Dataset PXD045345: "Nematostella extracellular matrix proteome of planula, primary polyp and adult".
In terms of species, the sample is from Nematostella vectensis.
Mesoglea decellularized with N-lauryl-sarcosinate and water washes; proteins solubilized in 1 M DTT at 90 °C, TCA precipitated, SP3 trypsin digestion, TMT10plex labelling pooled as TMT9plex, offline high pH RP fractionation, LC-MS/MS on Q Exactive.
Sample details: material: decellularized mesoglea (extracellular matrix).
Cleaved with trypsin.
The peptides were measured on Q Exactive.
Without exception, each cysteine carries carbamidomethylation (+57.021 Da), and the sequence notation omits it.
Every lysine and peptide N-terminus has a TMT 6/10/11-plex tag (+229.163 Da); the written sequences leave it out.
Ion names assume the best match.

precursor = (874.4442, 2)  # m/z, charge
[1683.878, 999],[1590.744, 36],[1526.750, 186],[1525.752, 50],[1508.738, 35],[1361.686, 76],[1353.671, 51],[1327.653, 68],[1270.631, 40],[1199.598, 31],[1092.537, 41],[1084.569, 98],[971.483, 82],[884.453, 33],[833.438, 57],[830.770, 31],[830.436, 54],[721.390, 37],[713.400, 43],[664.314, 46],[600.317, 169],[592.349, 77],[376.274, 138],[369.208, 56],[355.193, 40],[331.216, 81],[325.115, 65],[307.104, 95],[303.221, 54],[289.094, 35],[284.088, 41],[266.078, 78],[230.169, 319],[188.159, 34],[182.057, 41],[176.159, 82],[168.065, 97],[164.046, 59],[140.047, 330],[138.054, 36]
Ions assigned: y1+ = 376.27 | y3+ = 592.35 | y4+ = 721.39 | y5+ = 884.45 | y6+ = 971.48 | y7+ = 1084.57 | y8+ = 1199.60 | y9+ = 1270.63 | b1+ = 331.22 | b4+ = 664.31 | y10-CH4SO+ = 1353.67 | b4-CH4SO+ = 600.32 | b5-CH4SO+ = 713.40 | b8-CH4SO+ = 1092.54 | a1+ = 303.22 | intact tag = 230.17
Peptide matches:
  TM(+15.99)ADISYESEK: very high
Formula: C69[13C]8H124N14[15N]2O27S | Theoretical neutral mass: 1746.8752 Da | Mass error: -0.8 ppm | Matched intensity: 33% | Cleavages seen: 9 of 10 | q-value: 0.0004 | Order not fixed by the main ion series: S9-E10